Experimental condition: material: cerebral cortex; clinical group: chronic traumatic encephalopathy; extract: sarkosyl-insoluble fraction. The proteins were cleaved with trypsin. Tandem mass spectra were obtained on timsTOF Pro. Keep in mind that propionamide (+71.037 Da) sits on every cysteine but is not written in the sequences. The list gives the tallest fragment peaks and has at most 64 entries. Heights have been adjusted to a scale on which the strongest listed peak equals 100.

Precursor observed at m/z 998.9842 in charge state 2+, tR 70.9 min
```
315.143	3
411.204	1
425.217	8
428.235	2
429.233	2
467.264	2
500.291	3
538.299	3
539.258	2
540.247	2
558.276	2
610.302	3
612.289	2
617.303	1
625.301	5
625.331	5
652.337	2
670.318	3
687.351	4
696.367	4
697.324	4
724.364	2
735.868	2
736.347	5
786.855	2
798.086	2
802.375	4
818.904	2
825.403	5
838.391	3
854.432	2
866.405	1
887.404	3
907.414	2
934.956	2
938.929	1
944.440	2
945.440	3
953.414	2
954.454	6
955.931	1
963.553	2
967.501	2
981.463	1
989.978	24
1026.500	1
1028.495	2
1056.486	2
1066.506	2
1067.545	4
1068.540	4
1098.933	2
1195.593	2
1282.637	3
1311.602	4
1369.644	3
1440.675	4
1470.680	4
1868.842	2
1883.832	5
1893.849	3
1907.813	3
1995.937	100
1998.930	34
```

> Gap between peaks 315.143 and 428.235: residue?
Delta = 113.092; match: leucine or isoleucine (L/I) (residue mass 113.084).

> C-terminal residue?
Residue: arginine (R).

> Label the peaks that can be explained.
ion	m/z
y3+	425.217
y4+	538.299
y5+	625.331
y6+	696.367
y7+	825.403
y8+	954.454
y9+	1067.545
y10+	1195.593
y11+	1282.637
y12+	1369.644
y13+	1440.675
y16++	934.956
b2+	315.143
b3+	428.235
b7+	802.375
b3-NH3+	411.204
b4-H2O+	539.258
b4-NH3+	540.247
b5-H2O+	610.302
b6-H2O+	697.324
b9-NH3+	1026.500
prec-H2O++	989.978
y9+ iso1	1068.540

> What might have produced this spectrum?
1) QWLEASSQLEEASIYSR, high